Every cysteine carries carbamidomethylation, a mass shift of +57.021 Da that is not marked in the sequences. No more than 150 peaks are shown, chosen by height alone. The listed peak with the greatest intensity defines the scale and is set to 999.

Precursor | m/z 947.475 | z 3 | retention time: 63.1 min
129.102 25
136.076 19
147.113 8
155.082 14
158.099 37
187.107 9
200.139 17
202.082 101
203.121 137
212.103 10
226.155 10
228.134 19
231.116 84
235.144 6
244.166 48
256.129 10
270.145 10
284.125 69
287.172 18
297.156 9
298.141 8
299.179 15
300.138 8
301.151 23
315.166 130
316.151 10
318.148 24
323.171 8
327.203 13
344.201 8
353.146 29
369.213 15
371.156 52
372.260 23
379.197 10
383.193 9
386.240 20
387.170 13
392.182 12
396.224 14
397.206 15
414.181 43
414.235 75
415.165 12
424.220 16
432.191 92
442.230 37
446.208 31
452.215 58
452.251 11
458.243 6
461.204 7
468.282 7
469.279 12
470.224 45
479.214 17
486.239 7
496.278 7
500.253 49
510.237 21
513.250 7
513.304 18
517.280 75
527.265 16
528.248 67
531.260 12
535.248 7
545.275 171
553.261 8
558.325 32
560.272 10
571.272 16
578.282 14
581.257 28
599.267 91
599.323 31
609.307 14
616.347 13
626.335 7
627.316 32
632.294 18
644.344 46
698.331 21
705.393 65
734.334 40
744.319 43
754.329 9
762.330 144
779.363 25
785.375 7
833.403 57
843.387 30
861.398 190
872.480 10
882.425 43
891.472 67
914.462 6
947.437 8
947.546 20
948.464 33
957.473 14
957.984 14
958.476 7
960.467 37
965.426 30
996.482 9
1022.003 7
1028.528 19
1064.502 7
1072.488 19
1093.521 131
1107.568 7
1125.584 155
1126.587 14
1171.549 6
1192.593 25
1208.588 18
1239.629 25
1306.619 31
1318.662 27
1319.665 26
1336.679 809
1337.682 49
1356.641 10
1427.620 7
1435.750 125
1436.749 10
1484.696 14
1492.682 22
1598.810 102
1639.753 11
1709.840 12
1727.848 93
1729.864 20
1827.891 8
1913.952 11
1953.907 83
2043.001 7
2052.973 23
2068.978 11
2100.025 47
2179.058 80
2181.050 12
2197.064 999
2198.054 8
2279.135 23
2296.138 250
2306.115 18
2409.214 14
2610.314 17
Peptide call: MVSNIVPGESVEYVPNPHWFGEKPK (confidence 0.99)
Calculated monoisotopic mass: 2839.4003 Da | Share of listed intensity explained: 72% | Backbone bonds with an ion: 21 of 24 | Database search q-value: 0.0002
Fragment ions: 147.113 is y1; 244.166 is y2; 372.260 is y3; 558.325 is y5; 705.393 is y6; 891.472 is y7; 1028.528 is y8; 1125.584 is y9; 1239.629 is y10; 1336.679 is y11; 1435.750 is y12; 1598.810 is y13; 1727.848 is y14; 1913.952 is y16; 957.473 is y16++; 2043.001 is y17; 1022.003 is y17++; 2100.025 is y18; 2197.064 is y19; 2296.138 is y20; 2409.214 is y21; 2610.314 is y23; 231.116 is b2; 318.148 is b3; 432.191 is b4; 545.275 is b5; 644.344 is b6; 129.102 is y1-H2O; 226.155 is y2-H2O; 1107.568 is y9-H2O; 1318.662 is y11-H2O; 1709.840 is y14-H2O; 2179.058 is y19-H2O; 300.138 is b3-H2O; 414.181 is b4-H2O; 415.165 is b4-NH3; 527.265 is b5-H2O; 528.248 is b5-NH3; 626.335 is b6-H2O; 627.316 is b6-NH3; 996.482 is b10-H2O; 203.121 is a2; 517.280 is a5; 616.347 is a6; 155.082 is internal PG; 187.107 is internal VS; 200.139 is internal NI-CO; 202.082 is internal SN; 212.103 is internal PN; 228.134 is internal NI; 284.125 is internal PGE; 297.156 is internal SNI-H2O; 298.141 is internal ESV-H2O; 301.151 is internal VSN; 315.166 is internal SNI; 316.151 is internal ESV; 327.203 is internal NIV; 371.156 is internal PGES; 383.193 is internal VPGE; 392.182 is internal VEY; 414.235 is internal VSNI; 470.224 is internal PGESV; 479.214 is internal SVEY; 599.267 is internal PGESVE; 632.294 is internal PNPHW; 754.329 is internal PHWFGE; 779.363 is internal PNPHWF; 136.076 is Imm-Y; 1126.587 is y9 13C; 1319.665 is y11-H2O 13C; 1337.682 is y11 13C; 1436.749 is y12 13C; 2198.054 is y19 13C

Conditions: Proteolysis: trypsin. The spectra were recorded on Orbitrap Exploris 480.